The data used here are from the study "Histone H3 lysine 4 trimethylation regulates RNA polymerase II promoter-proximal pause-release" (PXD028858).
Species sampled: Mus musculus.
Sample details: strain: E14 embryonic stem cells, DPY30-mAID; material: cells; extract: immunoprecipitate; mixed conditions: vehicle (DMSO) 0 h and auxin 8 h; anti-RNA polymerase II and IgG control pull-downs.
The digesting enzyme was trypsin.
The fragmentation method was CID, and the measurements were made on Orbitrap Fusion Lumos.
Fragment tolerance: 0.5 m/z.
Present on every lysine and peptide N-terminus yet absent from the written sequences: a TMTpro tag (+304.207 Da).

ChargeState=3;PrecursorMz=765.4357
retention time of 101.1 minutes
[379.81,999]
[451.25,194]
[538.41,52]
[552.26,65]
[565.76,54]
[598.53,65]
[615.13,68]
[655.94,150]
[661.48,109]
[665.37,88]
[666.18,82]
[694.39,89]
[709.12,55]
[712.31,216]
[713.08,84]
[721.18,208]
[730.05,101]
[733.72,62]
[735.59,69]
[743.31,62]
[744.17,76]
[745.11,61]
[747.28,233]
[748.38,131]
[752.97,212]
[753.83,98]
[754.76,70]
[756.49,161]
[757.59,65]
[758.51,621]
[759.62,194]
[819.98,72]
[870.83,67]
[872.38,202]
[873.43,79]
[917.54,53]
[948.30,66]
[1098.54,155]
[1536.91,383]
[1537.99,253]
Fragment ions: 451.25 y1 +K, 661.48 y3 +PL, 758.51 y4 +P, 379.81 y4²⁺, 743.31 b3 +QFY, 872.38 b4 +E, 1098.54 b6 +PE, 598.53 b7²⁺ +P, 655.94 b8²⁺ +D, 1536.91 b10 +LL, 552.26 a2, 712.31 b9²⁺ or y10²⁺, 759.62 y4+i, 873.43 b4+i, 1537.99 b10+i
Best hit: QFYEPEPDLLPPLK
Match confidence: strong
Mods: only the fixed ones; Molecular formula: C97[13C]14H170N18[15N]4O29; Calculated monoisotopic mass: 2293.2855 Da; Explained intensity: 61%; Backbone bonds with an ion: 8 of 13; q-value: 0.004; Source protein: Fanconi anemia group I protein homolog (Fanci, Q8K368); Precursor neutral mass: 2293.285 Da; Stretches of unproven order: Q1-Y3, P5-E6, P12-L13